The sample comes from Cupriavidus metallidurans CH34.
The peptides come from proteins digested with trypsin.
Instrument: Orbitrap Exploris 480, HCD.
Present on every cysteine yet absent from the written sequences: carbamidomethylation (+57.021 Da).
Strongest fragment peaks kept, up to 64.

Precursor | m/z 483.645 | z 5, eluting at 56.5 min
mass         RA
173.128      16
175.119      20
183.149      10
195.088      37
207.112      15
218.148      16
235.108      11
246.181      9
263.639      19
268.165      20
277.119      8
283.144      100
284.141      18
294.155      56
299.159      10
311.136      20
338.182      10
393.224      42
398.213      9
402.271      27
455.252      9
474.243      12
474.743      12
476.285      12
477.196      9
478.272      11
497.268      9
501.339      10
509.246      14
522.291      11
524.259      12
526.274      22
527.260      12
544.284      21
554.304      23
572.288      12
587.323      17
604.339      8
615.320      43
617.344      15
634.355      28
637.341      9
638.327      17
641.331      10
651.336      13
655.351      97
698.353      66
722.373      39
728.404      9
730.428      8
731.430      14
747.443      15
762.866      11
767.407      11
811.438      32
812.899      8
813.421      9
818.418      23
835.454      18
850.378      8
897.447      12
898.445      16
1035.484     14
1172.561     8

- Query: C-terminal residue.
  The residue is arginine (R).

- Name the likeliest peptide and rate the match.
  - GHVVMPGLVNTHHHMYQSLTR (confident, 99%)

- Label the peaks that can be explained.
  - y1, 175.119
- b2, 195.088
- int. PGL, 268.165
- b3, 294.155
- b4, 393.224
- y4, 476.285
- y8-H2O++, 509.246
- b5, 524.259
- b11-H2O++, 544.284
- y5-NH3, 587.323
- y5, 604.339
- y12++, 762.866
- y6, 767.407
- y15++, 897.447
- y7, 898.445
- y9, 1172.561

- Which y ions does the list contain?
  y1, y4, y5, y6, y7, y9, y12 and y15.

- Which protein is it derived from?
  Hydroxydechloroatrazine ethylaminohydrolase, AtzB (Hydroxyatrazine hydrolase) (atzB, Q1LP54), residues 66 to 86.

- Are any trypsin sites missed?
  No, none.